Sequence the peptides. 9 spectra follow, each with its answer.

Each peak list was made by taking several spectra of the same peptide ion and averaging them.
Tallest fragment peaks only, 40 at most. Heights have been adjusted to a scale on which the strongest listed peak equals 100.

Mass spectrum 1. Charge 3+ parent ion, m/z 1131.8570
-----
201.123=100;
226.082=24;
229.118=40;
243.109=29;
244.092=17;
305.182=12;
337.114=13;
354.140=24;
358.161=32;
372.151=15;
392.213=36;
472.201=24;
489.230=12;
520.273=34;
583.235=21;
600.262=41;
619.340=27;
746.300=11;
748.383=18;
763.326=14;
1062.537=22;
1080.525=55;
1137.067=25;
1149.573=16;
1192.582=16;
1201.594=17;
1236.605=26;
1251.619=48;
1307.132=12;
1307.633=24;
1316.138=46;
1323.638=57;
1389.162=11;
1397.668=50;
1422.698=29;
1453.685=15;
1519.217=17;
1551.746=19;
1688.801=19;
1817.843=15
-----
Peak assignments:
mz,ion
748.383,y7
1062.537,y10
1149.573,y11
1236.605,y12
1323.638,y13
1422.698,y14
1551.746,y15
1688.801,y16
1817.843,y17
1080.525,y20++
1137.067,y21++
1251.619,y23++
1316.138,y24++
1397.668,y25++
229.118,b2
358.161,b3
472.201,b4
600.262,b5
763.326,b6
1192.582,y22-NH3++
1307.132,y24-H2O++
1307.633,y24-NH3++
1389.162,y25-NH3++
583.235,b5-NH3
746.300,b6-NH3
201.123,a2
226.082,internal EN-H2O
243.109,internal NQ
244.092,internal EN
354.140,internal ENQ-H2O
372.151,internal ENQ
Likeliest peptide: DIENQYETQITQIEHEVSSSGQEVQSSAKE (firm, 99%)
Formula: C140H221N39O59; Share of listed intensity explained: 83%; Protein's organism: Homo sapiens

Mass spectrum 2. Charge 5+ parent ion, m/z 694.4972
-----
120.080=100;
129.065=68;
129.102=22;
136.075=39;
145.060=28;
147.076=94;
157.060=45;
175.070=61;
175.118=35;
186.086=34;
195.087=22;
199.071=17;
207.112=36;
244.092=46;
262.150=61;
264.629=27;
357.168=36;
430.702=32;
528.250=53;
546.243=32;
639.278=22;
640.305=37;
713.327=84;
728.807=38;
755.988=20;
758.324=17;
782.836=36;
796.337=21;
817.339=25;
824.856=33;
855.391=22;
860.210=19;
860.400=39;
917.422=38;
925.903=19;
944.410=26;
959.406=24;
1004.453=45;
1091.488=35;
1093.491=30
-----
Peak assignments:
mz,ion
175.118,y1
262.150,y2
528.250,y4
264.629,y4++
713.327,y6
357.168,y6++
860.400,y7
430.702,y7++
917.422,y8
1004.453,y9
1091.488,y10
546.243,y10++
782.836,y16++
817.339,y25+++
175.070,b2
639.278,y5-NH3
157.060,b2-H2O
244.092,b3-H2O
147.076,a2
145.060,internal GS
186.086,internal GQ
195.087,internal HG
120.080,immonium F
Likeliest peptide: SSSFGQHGSGSGQSSGFGQHGSGSGQSSGFGQHESR (good, 90%)
Formula: C139H202N50O56; Share of listed intensity explained: 68%; Protein's organism: Homo sapiens

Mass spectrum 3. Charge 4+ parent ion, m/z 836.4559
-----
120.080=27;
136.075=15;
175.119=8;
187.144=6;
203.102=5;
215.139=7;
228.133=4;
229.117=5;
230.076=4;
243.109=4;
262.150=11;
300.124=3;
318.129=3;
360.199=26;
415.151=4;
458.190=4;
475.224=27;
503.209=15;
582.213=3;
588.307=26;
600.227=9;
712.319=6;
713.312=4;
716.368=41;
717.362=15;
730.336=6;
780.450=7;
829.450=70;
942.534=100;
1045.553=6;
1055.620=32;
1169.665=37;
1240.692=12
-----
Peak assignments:
mz,ion
175.119,y1
360.199,y3
475.224,y4
588.307,y5
716.368,y6
829.450,y7
942.534,y8
1055.620,y9
1169.665,y10
1240.692,y11
187.144,internal TI-CO
215.139,internal TI
228.133,internal NI
229.117,internal ID
230.076,internal DN
243.109,internal QN
300.124,internal NAN
415.151,internal DNAN
136.075,immonium Y
717.362,y6 M+1
Likeliest peptide: YRTIEELQNKILTATVDNANILLQIDNAR (good, 90%)
Formula: C145H244N42O48; Share of listed intensity explained: 81%; Protein's organism: Homo sapiens

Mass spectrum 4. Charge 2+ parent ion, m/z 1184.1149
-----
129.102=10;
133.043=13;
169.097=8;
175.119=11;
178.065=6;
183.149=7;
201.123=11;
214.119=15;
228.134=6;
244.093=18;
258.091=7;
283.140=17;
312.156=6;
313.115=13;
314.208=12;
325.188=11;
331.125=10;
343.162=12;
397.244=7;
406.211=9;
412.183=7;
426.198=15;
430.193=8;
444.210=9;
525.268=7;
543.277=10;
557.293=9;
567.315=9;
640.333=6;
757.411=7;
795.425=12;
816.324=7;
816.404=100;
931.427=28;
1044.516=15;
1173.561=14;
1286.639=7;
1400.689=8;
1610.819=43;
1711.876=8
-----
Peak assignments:
mz,ion
406.211,y3
816.404,y7
931.427,y8
1044.516,y9
1173.561,y10
1286.639,y11
1400.689,y12
1610.819,y14
1711.876,y15
214.119,b2
343.162,b3
430.193,b4
543.277,b5
757.411,b7
129.102,y1-H2O
412.183,b4-H2O
525.268,b5-H2O
201.123,internal SL
228.134,internal LN
244.093,internal NE
283.140,internal PNA
313.115,internal NES-H2O
314.208,internal SLL
325.188,internal PLN
331.125,internal NES
444.210,internal NESL
567.315,internal PLNLE
133.043,immonium C(cam)
Likeliest peptide: VNESLLTPLNLEIDPNAQC(+57.02)VK (firm, 99%)
Formula: C102H171N27O35S; Share of listed intensity explained: 81%

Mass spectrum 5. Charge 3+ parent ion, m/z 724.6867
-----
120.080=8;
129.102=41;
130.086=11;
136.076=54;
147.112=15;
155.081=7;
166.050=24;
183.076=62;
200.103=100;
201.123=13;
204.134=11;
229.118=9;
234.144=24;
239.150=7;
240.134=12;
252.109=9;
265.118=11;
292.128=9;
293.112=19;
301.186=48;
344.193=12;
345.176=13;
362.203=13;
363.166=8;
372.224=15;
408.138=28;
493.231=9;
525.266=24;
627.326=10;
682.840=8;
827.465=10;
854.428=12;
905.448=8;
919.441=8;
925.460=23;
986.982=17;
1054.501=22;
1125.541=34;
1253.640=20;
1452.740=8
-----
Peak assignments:
mz,ion
1125.541,y10
1253.640,y11
627.326,y11++
1452.740,y13
905.448,y16++
986.982,y17++
200.103,b2
363.166,b3
292.128,y2-H2O
293.112,y2-NH3
493.231,y4-NH3
682.840,y12-NH3++
183.076,b2-NH3
201.123,internal SL
229.118,internal DI
344.193,internal QKS
408.138,internal YED
136.076,immonium Y
Likeliest peptide: AQYEDIAQKSKAEAESLYQ (good, 90%)
Formula: C94H146N24O35; Share of listed intensity explained: 54%; Protein's organism: Homo sapiens

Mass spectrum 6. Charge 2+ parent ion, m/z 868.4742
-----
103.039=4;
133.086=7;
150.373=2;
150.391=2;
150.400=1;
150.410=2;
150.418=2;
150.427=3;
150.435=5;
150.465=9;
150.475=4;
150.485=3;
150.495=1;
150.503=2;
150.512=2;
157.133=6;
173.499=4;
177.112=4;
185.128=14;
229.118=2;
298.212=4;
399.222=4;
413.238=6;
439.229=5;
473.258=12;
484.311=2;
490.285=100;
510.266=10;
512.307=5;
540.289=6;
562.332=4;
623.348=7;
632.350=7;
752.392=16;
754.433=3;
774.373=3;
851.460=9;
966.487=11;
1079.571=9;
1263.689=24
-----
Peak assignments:
mz,ion
439.229,y3
510.266,y4
623.348,y5
752.392,y6
851.460,y7
966.487,y8
1079.571,y9
540.289,y9++
1263.689,y11
632.350,y11++
473.258,b4
298.212,internal LAL
399.222,internal ALDV
413.238,internal LALD
Likeliest peptide: MNVKLALDVEIATYR (firm, 99%)
Formula: C77H130N20O23S; Share of listed intensity explained: 40%

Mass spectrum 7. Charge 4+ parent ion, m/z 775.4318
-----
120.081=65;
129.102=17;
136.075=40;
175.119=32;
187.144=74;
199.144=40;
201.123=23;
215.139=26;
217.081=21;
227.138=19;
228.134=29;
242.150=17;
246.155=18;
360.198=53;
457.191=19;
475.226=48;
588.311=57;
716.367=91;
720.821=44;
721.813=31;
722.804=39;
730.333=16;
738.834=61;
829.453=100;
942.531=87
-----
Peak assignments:
mz,ion
175.119,y1
246.155,y2
360.198,y3
475.226,y4
588.311,y5
716.367,y6
829.453,y7
942.531,y8
215.139,b2
187.144,a2
201.123,internal IS
242.150,internal LQ
Likeliest peptide: LTIEDLKNKIISSTTTNANVILQIDNAR (good, 90%)
Formula: C133H232N38O46; Share of listed intensity explained: 59%; Protein's organism: Homo sapiens

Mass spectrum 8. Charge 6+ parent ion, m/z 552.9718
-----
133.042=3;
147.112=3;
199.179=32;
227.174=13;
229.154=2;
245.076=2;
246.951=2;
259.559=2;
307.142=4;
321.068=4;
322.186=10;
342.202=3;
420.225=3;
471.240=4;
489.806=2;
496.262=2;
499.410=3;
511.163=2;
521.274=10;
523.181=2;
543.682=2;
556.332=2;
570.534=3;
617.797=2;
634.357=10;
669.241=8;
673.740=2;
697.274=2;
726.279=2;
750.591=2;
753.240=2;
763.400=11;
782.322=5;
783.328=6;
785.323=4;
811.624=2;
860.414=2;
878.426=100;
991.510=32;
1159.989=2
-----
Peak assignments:
mz,ion
147.112,y1
307.142,y2
420.225,y3
521.274,y4
634.357,y5
763.400,y6
878.426,y7
991.510,y8
496.262,y8++
860.414,y7-H2O
199.179,internal IL-CO
227.174,internal IL
245.076,internal DE
342.202,internal LVE
471.240,internal ILDE
133.042,immonium C(cam)
Likeliest peptide: QTELSLRQLVESDINGLRRILDELTLC(+57.02)K (good, 90%)
Formula: C141H246N42O47S; Share of listed intensity explained: 76%; Protein's organism: Homo sapiens

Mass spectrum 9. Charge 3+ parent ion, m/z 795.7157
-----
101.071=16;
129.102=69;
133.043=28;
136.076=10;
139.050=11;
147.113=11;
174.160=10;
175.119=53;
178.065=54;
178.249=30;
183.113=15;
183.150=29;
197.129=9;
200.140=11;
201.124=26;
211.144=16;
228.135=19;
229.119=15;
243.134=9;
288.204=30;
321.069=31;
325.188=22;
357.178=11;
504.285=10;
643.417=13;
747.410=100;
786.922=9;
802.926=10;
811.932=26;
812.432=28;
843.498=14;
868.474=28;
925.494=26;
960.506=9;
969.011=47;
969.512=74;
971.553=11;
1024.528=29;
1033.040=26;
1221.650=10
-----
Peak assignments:
mz,ion
175.119,y1
504.285,y8++
747.410,y12++
811.932,y13++
868.474,y14++
925.494,y15++
969.011,y16++
1033.040,y17++
321.069,b2
802.926,y13-H2O++
960.506,y16-NH3++
1024.528,y17-NH3++
133.043,a1
183.150,internal PL-CO
200.140,internal NL-CO
211.144,internal PL
228.135,internal NL
243.134,internal LE
357.178,internal NLE
101.071,immonium Q
136.076,immonium Y
812.432,y13++ M+1
969.512,y16++ M+1
Likeliest peptide: C(+57.02)C(+57.02)QSNLEPLFEGYIETLRR (good, 90%)
Formula: C102H161N29O33S2; Share of listed intensity explained: 64%

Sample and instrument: The sample material stems from Homo sapiens. Frag. method: HCD.